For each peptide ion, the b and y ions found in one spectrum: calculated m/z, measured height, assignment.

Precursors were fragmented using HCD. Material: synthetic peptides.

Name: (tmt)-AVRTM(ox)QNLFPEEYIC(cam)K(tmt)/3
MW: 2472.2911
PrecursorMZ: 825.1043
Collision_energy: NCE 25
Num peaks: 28
301.207 2 b1+
325.199 1 y3++
376.276 12 y1+
400.276 1 b2+
402.734 1 b5++
406.731 1 y4++
466.763 2 b6++
523.784 6 b7++
536.306 31 y2+
580.326 25 b8++
584.299 43 y7++
649.390 17 y3+
653.861 100 b9++
657.834 10 y8++
702.387 3 b10++
766.908 14 b11++
812.454 19 y4+
831.430 21 b12++
912.961 21 b13++
941.496 13 y5+
969.503 19 b14++
1046.561 1 b7+
1049.519 5 b15++
1070.539 6 y6+
1167.592 66 y7+
1306.714 22 b9+
1314.660 7 y8+
1541.787 1 y10+

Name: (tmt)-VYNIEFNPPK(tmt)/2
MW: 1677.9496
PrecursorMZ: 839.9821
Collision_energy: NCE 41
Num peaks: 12
329.239 80 b1+
376.276 97 y1+
473.328 70 y2+
492.302 43 b2+
570.381 100 y3+
606.345 96 b3+
684.424 10 y4+
719.429 34 b4+
848.472 57 b5+
960.535 2 y6+
995.540 14 b6+
1109.583 13 b7+

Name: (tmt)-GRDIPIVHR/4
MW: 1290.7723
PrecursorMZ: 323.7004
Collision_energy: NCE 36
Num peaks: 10
156.593 2 y2++
175.119 19 y1+
222.150 6 b2++
279.664 100 b3++
312.178 11 y2+
336.206 10 b4++
384.732 5 b5++
411.246 8 y3+
524.330 1 y4+
558.320 3 b3+

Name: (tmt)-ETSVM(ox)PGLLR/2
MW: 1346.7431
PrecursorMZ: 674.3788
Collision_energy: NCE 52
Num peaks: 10
175.119 100 y1+
288.203 11 y2+
359.213 57 b1+
401.287 4 y3+
458.309 4 y4+
460.260 34 b2+
547.292 67 b3+
555.361 24 y5+
646.361 36 b4+
793.396 2 b5+

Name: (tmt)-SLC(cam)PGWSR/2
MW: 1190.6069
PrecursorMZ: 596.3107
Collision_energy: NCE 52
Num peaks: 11
175.119 56 y1+
262.151 13 y2+
317.202 100 b1+
430.286 57 b2+
448.230 3 y3+
505.252 3 y4+
590.317 40 b3+
602.305 12 y5+
687.370 2 b4+
744.391 5 b5+
762.335 2 y6+

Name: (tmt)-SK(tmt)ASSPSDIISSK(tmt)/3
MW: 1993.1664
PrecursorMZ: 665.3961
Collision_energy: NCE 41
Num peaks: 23
317.202 2 b1+
337.734 3 b2++
373.252 4 b3++
376.276 13 y1+
416.768 11 b4++
460.284 12 b5++
463.308 15 y2+
550.340 40 y3+
552.327 6 b7++
609.840 100 b8++
663.424 20 y4+
666.382 8 b9++
674.460 3 b2+
722.924 1 b10++
745.497 2 b3+
776.508 9 y5+
832.529 4 b4+
891.535 6 y6+
978.567 3 y7+
1075.620 5 y8+
1162.652 1 y9+
1218.673 11 b8+
1331.757 2 b9+

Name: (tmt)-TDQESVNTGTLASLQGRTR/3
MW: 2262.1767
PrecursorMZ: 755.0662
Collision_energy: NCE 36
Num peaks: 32
175.119 44 y1+
276.167 22 y2+
331.218 22 b1+
409.236 11 y7++
444.754 11 y8++
446.245 89 b2+
489.289 11 y4+
501.296 22 y9++
574.303 33 b3+
580.331 11 y11++
617.348 11 y5+
630.855 22 y12++
687.876 22 y13++
703.346 78 b4+
730.432 11 y6+
737.410 11 y14++
780.926 44 y15++
790.378 100 b5+
817.464 33 y7+
845.448 22 y16++
888.501 44 y8+
889.446 89 b6+
909.477 89 y17++
966.990 22 y18++
994.516 11 b17++
1001.585 11 y9+
1003.489 56 b7+
1045.040 33 b18++
1104.537 11 b8+
1159.654 22 y11+
1161.558 11 b9+
1262.606 22 b10+

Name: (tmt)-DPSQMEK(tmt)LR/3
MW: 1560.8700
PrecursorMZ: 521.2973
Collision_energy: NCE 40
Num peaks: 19
175.119 38 y1+
288.203 4 y2+
323.234 8 y3++
345.197 74 b1+
387.755 2 y4++
442.250 5 b2+
453.276 2 y5++
517.305 3 y6++
529.282 12 b3+
560.821 5 y7++
609.347 100 y8++
637.844 13 b7++
645.461 1 y3+
657.341 12 b4+
694.386 10 b8++
788.381 3 b5+
905.544 3 y5+
917.424 3 b6+
1120.635 1 y7+

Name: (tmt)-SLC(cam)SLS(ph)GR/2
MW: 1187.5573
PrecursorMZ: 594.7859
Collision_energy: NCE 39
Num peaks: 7
175.119 100 y1+
232.140 33 y2+
317.202 40 b1+
430.286 35 b2+
590.317 52 b3+
677.349 37 b4+
790.433 8 b5+

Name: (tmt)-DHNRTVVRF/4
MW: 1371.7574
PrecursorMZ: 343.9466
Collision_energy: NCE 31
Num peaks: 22
166.086 7 y1+
241.632 15 b2++
251.472 16 b4+++
285.154 5 b5+++
298.653 7 b3++
318.177 3 b6+++
322.187 31 y2+
343.530 10 y8+++
345.197 100 b1+
376.704 11 b4++
389.240 13 y6++
403.233 3 b8+++
421.256 71 y3+
427.228 10 b5++
446.262 66 y7++
476.762 9 b6++
482.256 19 b2+
514.791 8 y8++
520.324 25 y4+
526.296 3 b7++
596.299 3 b3+
621.372 22 y5+

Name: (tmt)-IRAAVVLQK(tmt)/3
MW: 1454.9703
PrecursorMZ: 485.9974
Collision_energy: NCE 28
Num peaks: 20
250.181 7 b2++
252.671 12 y2++
285.700 5 b3++
309.213 18 y3++
321.218 10 b4++
358.747 3 y4++
370.753 25 b5++
376.276 53 y1+
420.287 86 b6++
476.829 88 b7++
504.334 100 y2+
540.858 37 b8++
557.369 2 y8++
617.418 46 y3+
641.430 6 b4+
716.487 11 y4+
740.498 9 b5+
815.555 3 y5+
839.566 13 b6+
957.629 2 y7+